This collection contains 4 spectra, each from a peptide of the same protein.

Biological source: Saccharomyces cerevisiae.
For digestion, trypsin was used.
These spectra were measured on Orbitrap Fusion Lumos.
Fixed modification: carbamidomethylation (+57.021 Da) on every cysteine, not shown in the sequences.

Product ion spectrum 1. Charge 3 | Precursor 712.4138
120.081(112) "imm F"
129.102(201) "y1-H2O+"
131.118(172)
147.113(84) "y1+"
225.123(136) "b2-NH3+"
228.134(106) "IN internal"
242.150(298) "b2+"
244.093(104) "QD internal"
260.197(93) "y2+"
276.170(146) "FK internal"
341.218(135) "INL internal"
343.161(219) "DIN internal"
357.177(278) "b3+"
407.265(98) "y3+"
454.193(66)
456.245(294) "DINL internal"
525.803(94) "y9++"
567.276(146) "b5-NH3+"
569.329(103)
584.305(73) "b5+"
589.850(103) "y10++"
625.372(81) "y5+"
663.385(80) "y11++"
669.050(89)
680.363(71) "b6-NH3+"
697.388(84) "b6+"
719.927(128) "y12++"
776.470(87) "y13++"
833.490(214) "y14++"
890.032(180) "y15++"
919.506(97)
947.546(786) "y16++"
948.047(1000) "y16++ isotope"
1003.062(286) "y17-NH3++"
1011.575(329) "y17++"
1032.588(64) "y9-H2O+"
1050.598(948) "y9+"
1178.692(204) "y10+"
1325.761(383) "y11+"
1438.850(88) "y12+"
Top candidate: IQDINLIFKPTNIFAFIK (prob. 99%)

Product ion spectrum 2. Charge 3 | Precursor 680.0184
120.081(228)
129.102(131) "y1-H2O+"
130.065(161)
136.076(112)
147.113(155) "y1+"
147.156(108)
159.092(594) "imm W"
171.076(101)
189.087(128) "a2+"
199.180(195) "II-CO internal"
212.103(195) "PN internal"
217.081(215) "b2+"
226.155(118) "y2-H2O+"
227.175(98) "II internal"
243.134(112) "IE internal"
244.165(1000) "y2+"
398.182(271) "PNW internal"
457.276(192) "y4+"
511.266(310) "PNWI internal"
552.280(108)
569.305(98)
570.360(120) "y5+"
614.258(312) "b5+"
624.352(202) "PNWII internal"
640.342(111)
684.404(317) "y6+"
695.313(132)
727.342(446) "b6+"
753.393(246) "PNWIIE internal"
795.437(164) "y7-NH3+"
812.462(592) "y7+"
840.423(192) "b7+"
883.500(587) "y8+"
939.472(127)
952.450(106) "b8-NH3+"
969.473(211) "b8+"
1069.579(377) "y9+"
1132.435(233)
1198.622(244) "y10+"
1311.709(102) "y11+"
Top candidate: TDPNWIIEWAQNINVPK (prob. 99%)

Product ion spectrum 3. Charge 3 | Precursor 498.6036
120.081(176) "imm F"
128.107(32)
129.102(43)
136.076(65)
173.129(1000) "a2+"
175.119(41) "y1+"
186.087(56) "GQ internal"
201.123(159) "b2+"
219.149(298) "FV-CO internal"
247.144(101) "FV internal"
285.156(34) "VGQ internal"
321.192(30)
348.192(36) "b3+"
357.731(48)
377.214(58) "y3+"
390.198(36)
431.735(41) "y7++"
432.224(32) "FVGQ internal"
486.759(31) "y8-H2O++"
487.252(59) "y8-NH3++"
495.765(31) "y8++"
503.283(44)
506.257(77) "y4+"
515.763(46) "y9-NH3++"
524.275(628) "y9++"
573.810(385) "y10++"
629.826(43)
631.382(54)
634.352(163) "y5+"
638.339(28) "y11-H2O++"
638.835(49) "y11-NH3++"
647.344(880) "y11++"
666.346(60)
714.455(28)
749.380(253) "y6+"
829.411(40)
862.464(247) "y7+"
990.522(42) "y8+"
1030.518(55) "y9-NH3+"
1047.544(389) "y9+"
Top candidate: SIFVGQLDKETTR (prob. 99%)

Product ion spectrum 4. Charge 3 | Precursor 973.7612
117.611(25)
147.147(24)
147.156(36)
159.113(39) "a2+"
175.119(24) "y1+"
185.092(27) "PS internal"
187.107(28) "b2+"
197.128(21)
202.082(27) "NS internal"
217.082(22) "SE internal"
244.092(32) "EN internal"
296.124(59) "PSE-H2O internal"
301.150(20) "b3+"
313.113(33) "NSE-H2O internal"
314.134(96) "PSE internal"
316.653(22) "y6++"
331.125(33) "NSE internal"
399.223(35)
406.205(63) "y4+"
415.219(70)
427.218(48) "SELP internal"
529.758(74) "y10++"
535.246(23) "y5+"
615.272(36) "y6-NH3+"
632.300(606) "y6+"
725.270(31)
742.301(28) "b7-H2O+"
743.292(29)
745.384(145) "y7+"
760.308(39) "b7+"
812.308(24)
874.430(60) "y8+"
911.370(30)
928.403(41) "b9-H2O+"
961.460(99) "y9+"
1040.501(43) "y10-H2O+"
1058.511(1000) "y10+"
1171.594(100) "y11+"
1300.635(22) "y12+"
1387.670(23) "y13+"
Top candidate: SVNSENESVNGGDENSELPSEIPESSGR (prob. 99%)

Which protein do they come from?
Meiotic activator RIM4 (RIM4, P38741).

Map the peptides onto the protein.
TDPNWIIEWAQNINVPK (244-260), SIFVGQLDKETTR (347-359), IQDINLIFKPTNIFAFIK (372-389), SVNSENESVNGGDENSELPSEIPESSGR (537-564).

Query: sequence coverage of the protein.
The coverage comes to 76 of 713 residues, or 11%.